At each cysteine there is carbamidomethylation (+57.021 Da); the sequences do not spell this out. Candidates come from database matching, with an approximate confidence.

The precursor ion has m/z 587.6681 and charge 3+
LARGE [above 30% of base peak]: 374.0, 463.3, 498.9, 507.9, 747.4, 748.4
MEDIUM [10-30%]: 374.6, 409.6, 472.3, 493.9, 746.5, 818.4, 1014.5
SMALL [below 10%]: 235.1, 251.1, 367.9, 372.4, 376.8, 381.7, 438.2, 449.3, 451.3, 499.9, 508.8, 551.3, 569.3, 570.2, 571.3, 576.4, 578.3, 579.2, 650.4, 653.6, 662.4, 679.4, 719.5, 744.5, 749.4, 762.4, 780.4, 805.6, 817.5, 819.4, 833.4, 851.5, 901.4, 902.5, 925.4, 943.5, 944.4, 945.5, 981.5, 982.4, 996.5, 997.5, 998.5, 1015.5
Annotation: y7 747.4, b9 2+ 507.9, b9-H2O 2+ 498.9, y7 2+ 374.0, b8-H2O 2+ 463.3, y7 13C 748.4, b8 2+ 472.3, y8 818.4, b9 1014.5, y8 2+ 409.6, b9-H2O 996.5, b7 780.4, y5 551.3, b9 13C 1015.5, b8 943.5, y8 13C 819.4, b7-H2O 762.4, y6 650.4, b6 679.4, y4 438.2, b9-H2O 13C 997.5, y9 981.5, b8 13C 944.4, y9 13C 982.4, b2 251.1
Call: IHFPLATYAPVISAEK(+4.03)
P(correct): 99%
Calculated monoisotopic mass: 1759.9811 Da
Precursor error: +0.8 ppm
Matched intensity: 76%
Bond coverage: 8 of 15
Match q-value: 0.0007
Measured neutral mass: 1759.982 Da

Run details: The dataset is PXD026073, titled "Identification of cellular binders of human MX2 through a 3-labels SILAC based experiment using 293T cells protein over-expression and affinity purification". Species: Homo sapiens. Sample conditions: strain: 293T; material: cell lysate; extract: streptavidin affinity purification. Protease: trypsin. Acquired on LTQ Orbitrap Velos. Low-resolution MS/MS; allow 0.5 m/z on fragment masses.